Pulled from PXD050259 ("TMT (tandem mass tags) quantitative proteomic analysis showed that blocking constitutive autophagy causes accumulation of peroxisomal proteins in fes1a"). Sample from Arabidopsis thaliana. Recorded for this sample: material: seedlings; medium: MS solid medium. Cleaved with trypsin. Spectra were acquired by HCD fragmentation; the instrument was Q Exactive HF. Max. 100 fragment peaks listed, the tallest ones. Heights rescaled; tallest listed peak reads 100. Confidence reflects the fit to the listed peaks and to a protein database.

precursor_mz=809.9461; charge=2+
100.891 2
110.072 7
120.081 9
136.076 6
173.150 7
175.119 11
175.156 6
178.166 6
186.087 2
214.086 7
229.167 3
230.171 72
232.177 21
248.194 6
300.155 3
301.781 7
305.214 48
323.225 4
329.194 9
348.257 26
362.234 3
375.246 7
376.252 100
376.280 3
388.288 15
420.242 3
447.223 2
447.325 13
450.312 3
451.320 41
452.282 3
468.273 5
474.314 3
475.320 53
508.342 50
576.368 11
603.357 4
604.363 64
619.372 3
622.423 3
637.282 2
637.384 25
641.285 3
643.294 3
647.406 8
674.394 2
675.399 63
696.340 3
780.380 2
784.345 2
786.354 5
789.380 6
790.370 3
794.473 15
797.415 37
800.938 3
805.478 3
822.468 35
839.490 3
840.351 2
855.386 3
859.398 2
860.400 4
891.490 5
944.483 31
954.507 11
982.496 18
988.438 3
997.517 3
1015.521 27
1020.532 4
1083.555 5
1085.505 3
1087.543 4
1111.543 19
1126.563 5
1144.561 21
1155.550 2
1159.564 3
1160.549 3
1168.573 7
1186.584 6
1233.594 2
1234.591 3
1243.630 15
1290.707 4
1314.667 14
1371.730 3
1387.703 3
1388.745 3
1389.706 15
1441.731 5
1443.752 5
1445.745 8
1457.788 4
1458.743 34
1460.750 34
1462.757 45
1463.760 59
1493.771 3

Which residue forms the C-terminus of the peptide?
K, that is, lysine.

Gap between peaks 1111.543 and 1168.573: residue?
Here the gap is 57.030, a match for glycine (G) with its residue mass of 57.021.

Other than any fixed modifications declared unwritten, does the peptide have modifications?
Yes. Modification entry: a TMTpro tag on the N-terminus, carbamidomethylation on C6 and a TMTpro tag on K9.

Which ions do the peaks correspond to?
- 451.32: y1
- 508.34: y2
- 637.38: y3
- 797.42: y4
- 944.48: y5
- 1015.52: y6
- 1144.56: y7
- 1243.63: y8
- 376.25: b1
- 475.32: b2
- 604.36: b3
- 675.40: b4
- 822.47: b5
- 982.50: b6
- 1111.54: b7
- 1168.57: b8
- 619.37: y3-H2O
- 997.52: y6-H2O
- 348.26: a1
- 447.33: a2
- 576.37: a3
- 647.41: a4
- 794.47: a5
- 954.51: a6
- 800.94: precursor-H2O++
- 300.16: internal-VEA
- 447.22: internal-VEAF
- 120.08: Imm-F
- 305.21: whole tag

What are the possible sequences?
[TMTpro]-AVEAFC[Carbamidomethyl]EGK[TMTpro]
Certainty: 99%

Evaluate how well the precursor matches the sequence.
Calculated m/z: 809.9414; error: +5.8 ppm.

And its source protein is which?
Cytosolic sulfotransferase 12 (SOT12, P52839), residues 191 to 199; it is shared, with other genes numbering 2.

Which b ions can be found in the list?
b1, b2, b3, b4, b5, b6, b7 and b8.